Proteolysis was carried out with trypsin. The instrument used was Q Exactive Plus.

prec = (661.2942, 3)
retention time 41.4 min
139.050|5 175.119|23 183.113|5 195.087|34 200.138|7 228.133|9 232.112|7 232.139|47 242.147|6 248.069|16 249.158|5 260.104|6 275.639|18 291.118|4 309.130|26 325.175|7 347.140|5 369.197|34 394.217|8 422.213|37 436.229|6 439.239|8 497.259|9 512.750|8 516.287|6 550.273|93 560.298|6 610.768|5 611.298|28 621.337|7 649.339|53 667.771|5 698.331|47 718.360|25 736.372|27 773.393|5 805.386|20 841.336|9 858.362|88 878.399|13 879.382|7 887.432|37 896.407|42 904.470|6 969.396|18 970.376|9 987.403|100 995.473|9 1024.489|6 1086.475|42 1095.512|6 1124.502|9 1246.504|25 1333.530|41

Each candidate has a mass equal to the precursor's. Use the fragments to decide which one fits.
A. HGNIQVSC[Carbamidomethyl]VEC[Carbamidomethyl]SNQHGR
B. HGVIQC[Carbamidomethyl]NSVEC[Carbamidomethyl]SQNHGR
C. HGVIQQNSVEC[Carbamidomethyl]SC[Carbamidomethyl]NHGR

A; HGNIQVSC[Carbamidomethyl]VEC[Carbamidomethyl]SNQHGR. Matched b and y ions by option: 22 for A, 12 for B and 4 for C.

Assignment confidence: 0.99
Fragment assignments:
  175.119 y1
  195.087 b2
  200.138 NI-CO internal
  228.133 NI internal
  232.112 C[Carbamidomethyl]V-CO internal
  232.139 y2
  242.147 IQ internal
  248.069 SC[Carbamidomethyl] internal
  260.104 C[Carbamidomethyl]V internal
  275.639 b5++
  291.118 b3-H2O
  309.130 b3
  325.175 b6++
  347.140 VSC[Carbamidomethyl] internal
  369.197 y3
  394.217 a4
  422.213 b4
  497.259 y4
  550.273 b5
  611.298 y5
  649.339 b6
  698.331 y6
  718.360 b7-H2O
  736.372 b7
  841.336 y7-NH3
  858.362 y7
  878.399 b8-H2O
  879.382 b8-NH3
  896.407 b8
  969.396 y8-H2O
  970.376 y8-NH3
  987.403 y8
  995.473 b9
  1086.475 y9
  1124.502 b10
  1246.504 y10
  1333.530 y11